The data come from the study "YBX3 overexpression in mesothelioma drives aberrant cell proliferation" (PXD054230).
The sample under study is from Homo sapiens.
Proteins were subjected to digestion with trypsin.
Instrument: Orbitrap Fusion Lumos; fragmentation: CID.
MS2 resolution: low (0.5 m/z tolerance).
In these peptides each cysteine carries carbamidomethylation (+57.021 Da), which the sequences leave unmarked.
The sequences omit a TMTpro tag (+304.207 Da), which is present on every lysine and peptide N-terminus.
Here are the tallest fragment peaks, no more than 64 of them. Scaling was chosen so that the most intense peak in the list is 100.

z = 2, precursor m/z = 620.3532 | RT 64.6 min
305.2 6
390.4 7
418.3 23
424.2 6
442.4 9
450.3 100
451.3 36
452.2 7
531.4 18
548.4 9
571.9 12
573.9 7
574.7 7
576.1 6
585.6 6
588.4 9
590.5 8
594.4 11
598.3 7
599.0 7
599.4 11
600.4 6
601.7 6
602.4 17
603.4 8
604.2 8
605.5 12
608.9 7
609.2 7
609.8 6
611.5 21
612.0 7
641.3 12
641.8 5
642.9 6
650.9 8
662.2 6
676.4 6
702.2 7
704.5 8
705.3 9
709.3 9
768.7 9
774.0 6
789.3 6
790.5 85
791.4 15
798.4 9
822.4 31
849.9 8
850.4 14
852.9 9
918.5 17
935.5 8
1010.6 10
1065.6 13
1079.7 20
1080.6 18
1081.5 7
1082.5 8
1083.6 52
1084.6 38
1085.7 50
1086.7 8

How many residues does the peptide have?
Number of residues: 9.

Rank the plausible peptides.
ILGSDGAFR [99%]

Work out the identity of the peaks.
305.2 y2-NH3+; 390.4 a1+; 418.3 b1+; 450.3 y4+; 451.3 y4+ isotope; 531.4 b2+; 588.4 b3+; 611.5 prec-H2O++; 709.3 y7+; 790.5 b5+; 791.4 b5+ isotope; 822.4 y8+; 918.5 b7+; 1065.6 b8+

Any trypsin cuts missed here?
It has none.

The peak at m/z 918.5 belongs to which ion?
The peak at m/z 918.5 is b7+: the first 7 residues (ILGSDGA), charge 1+.

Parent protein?
Integrin alpha-2 (ITGA2, P17301), residues 604 to 612.

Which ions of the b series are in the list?
b1, b2, b3, b5, b7 and b8.